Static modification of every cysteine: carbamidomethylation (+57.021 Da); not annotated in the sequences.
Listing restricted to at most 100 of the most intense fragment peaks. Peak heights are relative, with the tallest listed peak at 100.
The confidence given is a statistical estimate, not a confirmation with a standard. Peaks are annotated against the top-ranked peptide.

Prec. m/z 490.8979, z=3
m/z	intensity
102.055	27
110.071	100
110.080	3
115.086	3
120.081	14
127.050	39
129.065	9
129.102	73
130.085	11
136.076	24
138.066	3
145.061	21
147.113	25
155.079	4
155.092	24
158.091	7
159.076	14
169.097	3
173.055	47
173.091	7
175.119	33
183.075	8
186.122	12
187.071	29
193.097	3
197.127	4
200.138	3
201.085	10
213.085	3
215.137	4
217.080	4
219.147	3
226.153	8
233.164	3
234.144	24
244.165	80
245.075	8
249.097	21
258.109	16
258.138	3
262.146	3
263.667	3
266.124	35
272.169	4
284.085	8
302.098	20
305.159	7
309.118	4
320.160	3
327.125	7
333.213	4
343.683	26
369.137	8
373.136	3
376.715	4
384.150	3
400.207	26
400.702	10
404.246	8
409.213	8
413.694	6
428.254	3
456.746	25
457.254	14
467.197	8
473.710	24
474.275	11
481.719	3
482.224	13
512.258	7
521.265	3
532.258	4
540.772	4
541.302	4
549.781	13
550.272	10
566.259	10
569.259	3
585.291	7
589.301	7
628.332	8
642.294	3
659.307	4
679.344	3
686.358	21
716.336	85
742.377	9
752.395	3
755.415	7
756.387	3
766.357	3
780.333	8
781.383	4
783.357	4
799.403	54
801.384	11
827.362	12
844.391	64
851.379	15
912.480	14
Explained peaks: 147.11 is y1, 234.14 is y2, 333.21 is y3, 404.25 is y4, 541.30 is y5, 628.33 is y6, 742.38 is y7, 799.40 is y8, 400.21 is y8^2, 912.48 is y9, 456.75 is y9^2, 521.27 is y10^2, 549.78 is y11^2, 585.29 is y12^2, 173.06 is b2, 302.10 is b3, 373.14 is b4, 129.10 is y1-H2O, 130.09 is y1-NH3, 781.38 is y8-H2O, 512.26 is y10-H2O^2, 540.77 is y11-H2O^2, 284.09 is b3-H2O, 145.06 is a2, 258.11 is internal EAG, 102.06 is E immonium, 110.07 is H immonium
Assignment: GDEAGEIGNSHAVSK (prob. 99%)
Modifications: none; Chemical formula: C59H95N19O25; Explained intensity: 39%; Backbone bonds with an ion: 13 of 14; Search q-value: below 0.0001

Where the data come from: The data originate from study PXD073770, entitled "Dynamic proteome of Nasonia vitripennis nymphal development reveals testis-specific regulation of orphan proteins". The sample is from Nasonia vitripennis. The proteins underwent trypsin digestion. The peptides were measured on Q Exactive HF.